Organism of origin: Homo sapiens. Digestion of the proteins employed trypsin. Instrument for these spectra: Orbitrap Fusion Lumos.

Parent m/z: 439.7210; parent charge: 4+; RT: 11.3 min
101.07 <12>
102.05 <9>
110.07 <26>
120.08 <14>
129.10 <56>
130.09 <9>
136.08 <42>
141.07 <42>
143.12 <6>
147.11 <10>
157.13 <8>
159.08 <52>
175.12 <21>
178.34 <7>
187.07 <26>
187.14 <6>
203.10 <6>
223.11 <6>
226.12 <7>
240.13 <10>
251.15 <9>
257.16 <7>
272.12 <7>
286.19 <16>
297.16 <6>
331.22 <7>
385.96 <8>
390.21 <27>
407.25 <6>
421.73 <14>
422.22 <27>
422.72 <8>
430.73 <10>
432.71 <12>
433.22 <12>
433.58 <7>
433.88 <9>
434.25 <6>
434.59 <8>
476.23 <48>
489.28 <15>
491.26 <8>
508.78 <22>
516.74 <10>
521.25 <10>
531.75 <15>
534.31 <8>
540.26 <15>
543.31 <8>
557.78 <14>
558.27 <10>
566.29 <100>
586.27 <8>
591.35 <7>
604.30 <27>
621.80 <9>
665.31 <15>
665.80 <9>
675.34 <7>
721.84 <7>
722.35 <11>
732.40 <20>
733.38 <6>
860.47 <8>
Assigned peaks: 175.12 (y1), 331.22 (y2), 432.71 (y7^2), 476.23 (y8^2), 540.26 (y9^2), 621.80 (y10^2), 665.31 (y11^2), 721.84 (y12^2), 531.75 (y9-NH3^2), 297.16 (b3-NH3), 286.19 (a3), 101.07 (immonium Q), 102.05 (immonium E), 136.08 (immonium Y), 433.22 (y7^2 iso1)
Potential peptides:
1. ANKISYQSSSTEERR 0.99
Calculated monoisotopic mass: 1754.8547 Da
Mass error: +0.1 ppm
Matched intensity: 25%
Protein's organism: Homo sapiens